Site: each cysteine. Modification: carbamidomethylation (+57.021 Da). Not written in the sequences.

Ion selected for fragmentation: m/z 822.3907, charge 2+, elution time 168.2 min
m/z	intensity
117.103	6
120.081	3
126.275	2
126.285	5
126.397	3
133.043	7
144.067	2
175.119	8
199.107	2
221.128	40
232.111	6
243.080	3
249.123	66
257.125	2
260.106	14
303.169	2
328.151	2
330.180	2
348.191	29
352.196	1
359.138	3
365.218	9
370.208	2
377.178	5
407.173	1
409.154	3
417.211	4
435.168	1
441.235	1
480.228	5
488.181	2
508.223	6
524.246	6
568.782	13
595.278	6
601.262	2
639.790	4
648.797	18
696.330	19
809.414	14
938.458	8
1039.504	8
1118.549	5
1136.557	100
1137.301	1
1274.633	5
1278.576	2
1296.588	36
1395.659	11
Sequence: TFVCPTEITAFSDR, 99%
PTMs: only the fixed ones | Formula: C72H110N18O24S | Theoretical neutral mass: 1642.7661 Da | Error: +0.4 ppm | Neutral mass: 1642.767 Da | Specificity: one end was not made by the enzyme
Fragment matches:
117.103	6	unknown
120.081	3	immonium F
126.275	2	unknown
126.285	5	unknown
126.397	3	unknown
133.043	7	immonium C(cam)
144.067	2	unknown
175.119	8	y1
199.107	2	int PT
221.128	40	a2
232.111	6	int VC-28
243.080	3	unknown
249.123	66	b2
257.125	2	unknown
260.106	14	int VC
303.169	2	unknown
328.151	2	int PTE
330.180	2	b3-18
348.191	29	b3
352.196	1	unknown
359.138	3	int CPT
365.218	9	unknown
370.208	2	unknown
377.178	5	y3
407.173	1	int FVC
409.154	3	unknown
417.211	4	unknown
435.168	1	unknown
441.235	1	int PTEI
480.228	5	a4
488.181	2	int CPTE
508.223	6	b4
524.246	6	y4
568.782	13	y10^2
595.278	6	y5
601.262	2	unknown
639.790	4	y11-18^2
648.797	18	y11^2
696.330	19	y6
809.414	14	y7
938.458	8	y8
1039.504	8	y9
1118.549	5	y10-18
1136.557	100	y10
1137.301	1	unknown
1274.633	5	unknown
1278.576	2	y11-18
1296.588	36	y11
1395.659	11	y12

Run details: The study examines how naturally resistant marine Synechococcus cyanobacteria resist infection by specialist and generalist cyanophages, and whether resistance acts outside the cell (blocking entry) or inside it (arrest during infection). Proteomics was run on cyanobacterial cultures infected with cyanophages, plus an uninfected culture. Sample conditions: organism: Synechococcus; treatment: cyanophage infection. Proteins were cut into peptides with trypsin. Data were collected with HCD fragmentation on Q Exactive.